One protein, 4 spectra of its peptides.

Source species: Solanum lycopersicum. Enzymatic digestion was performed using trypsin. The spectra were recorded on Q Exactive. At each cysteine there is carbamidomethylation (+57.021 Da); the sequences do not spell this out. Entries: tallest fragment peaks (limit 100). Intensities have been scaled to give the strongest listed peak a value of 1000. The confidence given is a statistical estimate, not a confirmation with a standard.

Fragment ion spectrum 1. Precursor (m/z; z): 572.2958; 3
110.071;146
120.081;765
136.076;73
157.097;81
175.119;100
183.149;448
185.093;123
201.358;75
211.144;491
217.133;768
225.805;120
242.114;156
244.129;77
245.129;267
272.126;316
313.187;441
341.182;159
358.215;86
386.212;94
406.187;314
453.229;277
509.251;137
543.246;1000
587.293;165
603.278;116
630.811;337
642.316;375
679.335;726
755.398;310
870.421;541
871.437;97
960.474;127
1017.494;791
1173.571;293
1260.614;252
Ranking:
#1 LPFPSGVFDLVHCAR | 99%
Identified fragments: 110.071 -> imm. H | 120.081 -> imm. F | 157.097 -> internal-GV | 175.119 -> y1 | 183.149 -> a2 | 185.093 -> internal-PS | 211.144 -> b2 | 217.133 -> internal-PF-CO | 242.114 -> internal-PSG | 244.129 -> internal-SGV | 245.129 -> internal-PF | 272.126 -> y4^2 | 341.182 -> internal-PSGV | 358.215 -> b3 | 406.187 -> y3 | 453.229 -> y12^3 | 509.251 -> y8^2 | 543.246 -> y4 | 587.293 -> y10^2 | 603.278 -> internal-PSGVFD | 630.811 -> y11^2 | 642.316 -> y5 | 679.335 -> y12^2 | 755.398 -> y6 | 870.421 -> y7 | 960.474 -> b9 | 1017.494 -> y8 | 1173.571 -> y10 | 1260.614 -> y11

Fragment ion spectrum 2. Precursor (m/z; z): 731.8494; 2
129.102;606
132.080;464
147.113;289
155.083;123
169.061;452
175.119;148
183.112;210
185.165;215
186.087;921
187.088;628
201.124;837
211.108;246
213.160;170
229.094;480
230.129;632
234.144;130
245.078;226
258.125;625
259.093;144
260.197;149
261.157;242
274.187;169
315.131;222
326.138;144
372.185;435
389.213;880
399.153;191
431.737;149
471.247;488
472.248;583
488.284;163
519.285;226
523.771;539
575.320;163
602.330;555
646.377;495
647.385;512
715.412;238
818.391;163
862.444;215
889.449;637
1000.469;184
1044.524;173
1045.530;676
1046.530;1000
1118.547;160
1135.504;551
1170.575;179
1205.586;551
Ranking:
#1 AWSTQADQSVNQK | 98%
Identified fragments: 129.102 -> y1-H2O | 147.113 -> y1 | 230.129 -> a2 | 258.125 -> b2 | 315.131 -> internal-QAD | 372.185 -> y3-NH3 | 389.213 -> y3 | 471.247 -> y4-NH3 | 488.284 -> y4 | 575.320 -> y5 | 818.391 -> y7 | 889.449 -> y8 | 1000.469 -> y9-NH3 | 1118.547 -> y10 | 1205.586 -> y11

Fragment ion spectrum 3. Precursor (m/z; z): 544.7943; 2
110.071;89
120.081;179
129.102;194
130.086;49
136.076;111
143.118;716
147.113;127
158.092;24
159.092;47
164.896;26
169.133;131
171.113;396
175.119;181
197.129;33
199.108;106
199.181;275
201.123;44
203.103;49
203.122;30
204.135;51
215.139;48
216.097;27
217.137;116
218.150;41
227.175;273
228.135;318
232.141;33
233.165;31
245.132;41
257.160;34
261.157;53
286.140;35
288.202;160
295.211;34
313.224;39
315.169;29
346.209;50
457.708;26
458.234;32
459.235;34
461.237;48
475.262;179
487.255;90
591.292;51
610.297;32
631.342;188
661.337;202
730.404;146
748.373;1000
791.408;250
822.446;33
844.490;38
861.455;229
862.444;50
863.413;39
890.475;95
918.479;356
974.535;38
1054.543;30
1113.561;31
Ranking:
#1 GLGISWSNVR | 99%
Identified fragments: 143.118 -> a2 | 158.092 -> y1-NH3 | 159.092 -> imm. W | 171.113 -> b2 | 175.119 -> y1 | 201.123 -> internal-IS | 228.135 -> b3 | 257.160 -> y2-NH3 | 458.234 -> y4-NH3 | 475.262 -> y4 | 661.337 -> y5 | 748.373 -> y6 | 861.455 -> y7 | 918.479 -> y8

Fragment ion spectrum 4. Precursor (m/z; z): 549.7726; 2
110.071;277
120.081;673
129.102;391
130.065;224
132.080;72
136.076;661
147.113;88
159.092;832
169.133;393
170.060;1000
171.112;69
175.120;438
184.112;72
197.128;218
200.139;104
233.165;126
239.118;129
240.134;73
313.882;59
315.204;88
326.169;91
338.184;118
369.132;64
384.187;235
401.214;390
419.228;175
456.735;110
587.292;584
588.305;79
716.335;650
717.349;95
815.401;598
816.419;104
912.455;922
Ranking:
#1 WPVEWPER | 99%
Identified fragments: 159.092 -> imm. W | 169.133 -> internal-PV-CO | 175.120 -> y1 | 197.128 -> internal-PV | 326.169 -> internal-PVE | 384.187 -> y3-NH3 | 401.214 -> y3 | 456.735 -> y7^2 | 587.292 -> y4 | 716.335 -> y5 | 815.401 -> y6 | 912.455 -> y7

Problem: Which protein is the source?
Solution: Methyltransferase PMT27 (A0A3Q7F9C1).

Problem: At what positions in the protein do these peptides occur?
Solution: AWSTQADQSVNQK (260-272), LPFPSGVFDLVHCAR (473-487), WPVEWPER (613-620), GLGISWSNVR (662-671).

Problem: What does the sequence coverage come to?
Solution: 6% (46 of 818 residues).